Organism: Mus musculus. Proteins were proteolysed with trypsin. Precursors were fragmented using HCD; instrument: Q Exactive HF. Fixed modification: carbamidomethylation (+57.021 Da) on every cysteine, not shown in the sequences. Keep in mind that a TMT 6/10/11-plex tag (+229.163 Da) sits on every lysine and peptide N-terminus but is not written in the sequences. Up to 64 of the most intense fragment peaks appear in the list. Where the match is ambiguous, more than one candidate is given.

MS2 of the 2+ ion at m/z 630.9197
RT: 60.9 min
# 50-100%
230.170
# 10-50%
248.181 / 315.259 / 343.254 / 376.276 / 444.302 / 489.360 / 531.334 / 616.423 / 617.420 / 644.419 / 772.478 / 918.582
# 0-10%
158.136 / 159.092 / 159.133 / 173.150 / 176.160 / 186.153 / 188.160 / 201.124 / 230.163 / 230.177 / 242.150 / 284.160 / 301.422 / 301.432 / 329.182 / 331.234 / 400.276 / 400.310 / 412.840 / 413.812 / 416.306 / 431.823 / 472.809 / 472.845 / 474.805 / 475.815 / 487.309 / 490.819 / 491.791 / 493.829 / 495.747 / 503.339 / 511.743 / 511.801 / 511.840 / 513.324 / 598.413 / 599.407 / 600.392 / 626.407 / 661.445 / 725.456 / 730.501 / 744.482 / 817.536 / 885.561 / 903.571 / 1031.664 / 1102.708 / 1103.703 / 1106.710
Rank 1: LTSIQLK
Match confidence: 99%
Chemical formula: C52[13C]8H107N11[15N]2O15 | Monoisotopic mass: 1259.8219 Da | Precursor error: +2.4 ppm | Share of listed intensity explained: 70% | Bond coverage: 6 of 6 | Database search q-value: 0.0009 | Protein match: Girdin (Ccdc88a, Q5SNZ0) | Observed mass: 1259.825 Da
Peak identities: 201.124 SI internal; 230.170 cleaved tag; 242.150 IQ internal; 315.259 a1; 329.182 SIQ internal; 343.254 b1; 376.276 y1; 416.306 a2; 444.302 b2; 489.360 y2; 503.339 a3; 513.324 b3-H2O; 531.334 b3; 599.407 y3-H2O; 600.392 y3-NH3; 616.423 a4; 617.420 y3; 626.407 b4-H2O; 644.419 b4; 730.501 y4; 744.482 a5; 772.478 b5; 817.536 y5; 885.561 b6; 918.582 y6